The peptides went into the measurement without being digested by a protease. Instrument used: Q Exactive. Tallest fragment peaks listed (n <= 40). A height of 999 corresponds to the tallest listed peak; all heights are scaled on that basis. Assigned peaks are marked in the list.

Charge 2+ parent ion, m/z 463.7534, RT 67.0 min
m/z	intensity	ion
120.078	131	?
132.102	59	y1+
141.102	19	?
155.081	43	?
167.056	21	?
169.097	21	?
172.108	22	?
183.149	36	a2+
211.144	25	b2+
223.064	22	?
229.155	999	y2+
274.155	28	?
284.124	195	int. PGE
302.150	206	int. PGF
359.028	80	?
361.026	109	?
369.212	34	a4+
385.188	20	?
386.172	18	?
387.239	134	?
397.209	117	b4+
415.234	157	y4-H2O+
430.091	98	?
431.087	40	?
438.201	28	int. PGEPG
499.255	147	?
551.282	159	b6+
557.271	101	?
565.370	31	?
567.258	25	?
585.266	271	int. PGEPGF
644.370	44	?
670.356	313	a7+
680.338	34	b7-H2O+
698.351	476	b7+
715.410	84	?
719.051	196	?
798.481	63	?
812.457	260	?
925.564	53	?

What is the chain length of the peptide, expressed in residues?
Residues: 9.

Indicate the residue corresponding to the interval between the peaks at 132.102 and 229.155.
The step is 97.053; proline (P) has residue mass 97.053 and matches it.

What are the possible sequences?
IPGEPGFPL (very likely, 95%)

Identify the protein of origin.
Actin-related protein 2/3 complex subunit 3 (ARPC3, O15145), residues 105 to 113.

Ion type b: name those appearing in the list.
b2, b4, b6 and b7.